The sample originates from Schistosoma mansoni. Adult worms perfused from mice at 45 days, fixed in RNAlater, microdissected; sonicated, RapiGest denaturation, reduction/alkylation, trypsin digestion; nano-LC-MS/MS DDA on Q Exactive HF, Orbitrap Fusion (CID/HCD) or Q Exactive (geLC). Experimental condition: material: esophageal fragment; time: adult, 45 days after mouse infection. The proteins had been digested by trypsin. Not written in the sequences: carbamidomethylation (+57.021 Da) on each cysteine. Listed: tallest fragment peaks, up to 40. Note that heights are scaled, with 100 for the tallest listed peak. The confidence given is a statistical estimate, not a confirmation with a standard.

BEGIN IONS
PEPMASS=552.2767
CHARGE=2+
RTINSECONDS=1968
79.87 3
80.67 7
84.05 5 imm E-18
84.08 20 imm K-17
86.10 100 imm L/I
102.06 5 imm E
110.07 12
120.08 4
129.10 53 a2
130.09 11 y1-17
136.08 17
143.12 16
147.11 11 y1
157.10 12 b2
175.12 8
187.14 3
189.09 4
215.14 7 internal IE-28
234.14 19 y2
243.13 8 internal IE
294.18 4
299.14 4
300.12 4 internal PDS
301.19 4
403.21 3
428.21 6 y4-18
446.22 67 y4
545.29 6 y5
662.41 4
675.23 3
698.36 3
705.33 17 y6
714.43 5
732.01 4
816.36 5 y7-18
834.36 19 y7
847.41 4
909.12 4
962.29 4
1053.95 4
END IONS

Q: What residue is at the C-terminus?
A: Lysine [K].

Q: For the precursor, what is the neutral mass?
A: The calculation (m/z − 1.00728) × 2 returns 1102.539 Da.

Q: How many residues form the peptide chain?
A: It has 10 residues.

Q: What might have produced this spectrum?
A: GVIECVPDSK
ID confidence: 99%

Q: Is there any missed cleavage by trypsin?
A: Missed sites: 0.

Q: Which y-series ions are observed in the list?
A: y1, y2, y4, y5, y6 and y7.

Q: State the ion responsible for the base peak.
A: The peak at m/z 86.10 is assigned to imm L/I, which represents the immonium ion of leucine or isoleucine.

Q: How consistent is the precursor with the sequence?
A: Taking 552.2737 as the calculated m/z, the error equals +5.4 ppm.